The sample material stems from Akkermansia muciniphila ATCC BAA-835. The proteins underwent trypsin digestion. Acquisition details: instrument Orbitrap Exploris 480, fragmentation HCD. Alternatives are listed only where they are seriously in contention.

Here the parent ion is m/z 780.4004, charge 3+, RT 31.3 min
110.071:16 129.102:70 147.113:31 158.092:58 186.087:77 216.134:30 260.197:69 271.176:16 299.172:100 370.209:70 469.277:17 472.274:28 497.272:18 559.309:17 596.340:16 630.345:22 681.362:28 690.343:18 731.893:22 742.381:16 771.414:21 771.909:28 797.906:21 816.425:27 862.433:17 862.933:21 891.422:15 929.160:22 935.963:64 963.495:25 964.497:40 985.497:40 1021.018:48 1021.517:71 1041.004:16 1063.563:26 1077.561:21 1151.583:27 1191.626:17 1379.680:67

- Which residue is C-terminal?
  Residue: lysine (K).

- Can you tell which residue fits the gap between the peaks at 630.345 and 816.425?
  Observed difference: 186.080. Matching residue: tryptophan (W). Residue mass: 186.079.

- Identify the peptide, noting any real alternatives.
  NALAVFESKPMPTHWASPDIK 99%

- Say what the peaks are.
  imm. H: 110.071
y1-H2O: 129.102
y1: 147.113
a2: 158.092
b2: 186.087
SK internal: 216.134
y2: 260.197
a3: 271.176
b3: 299.172
b4: 370.209
b5: 469.277
y4: 472.274
y5: 559.309
y6: 630.345
y12++: 690.343
y20+++: 742.381
y14++: 797.906
y7: 816.425
y15++: 862.433
y15++ isotope: 862.933
y16++: 935.963
y17++: 985.497
y18++: 1021.018
y18++ isotope: 1021.517
y19++: 1077.561
y10: 1151.583
y12: 1379.680